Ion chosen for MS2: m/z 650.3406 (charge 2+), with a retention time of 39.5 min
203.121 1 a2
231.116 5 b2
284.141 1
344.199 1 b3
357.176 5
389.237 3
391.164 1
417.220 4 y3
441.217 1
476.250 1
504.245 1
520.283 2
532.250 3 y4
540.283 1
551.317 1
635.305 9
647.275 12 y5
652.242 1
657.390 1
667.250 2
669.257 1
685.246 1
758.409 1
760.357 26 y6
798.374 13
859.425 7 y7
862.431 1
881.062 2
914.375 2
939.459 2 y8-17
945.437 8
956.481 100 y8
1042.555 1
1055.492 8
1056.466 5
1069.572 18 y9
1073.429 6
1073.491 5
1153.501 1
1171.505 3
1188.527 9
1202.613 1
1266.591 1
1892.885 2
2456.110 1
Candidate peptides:
* VMIPVLDDNQR (confidence 99%)
Modified residues: none
Chemical formula: C55H94N16O18S
Mass error: +1.1 ppm
Bonds covered: 7 of 10
Protein match: Isoleucine--tRNA ligase (ileS, A5FM29)
Precursor neutral mass: 1298.667 Da
Order not fixed by the main ion series: V1-M2, N9-R11
Further peaks fit a co-eluting peptide: IDQFYDMIEK (2+, m/z 651.31): 357.18 b3, 389.24 y3, 504.25 b4, 520.28 y4, 635.31 y5, 798.37 y6, 945.44 y7, 1073.49 y8, 1188.53 y9

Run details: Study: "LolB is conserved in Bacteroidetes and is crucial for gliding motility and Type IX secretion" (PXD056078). Sampled organism(s): Flavobacterium johnsoniae. Protease for the digest: trypsin. Spectrometer: timsTOF Pro.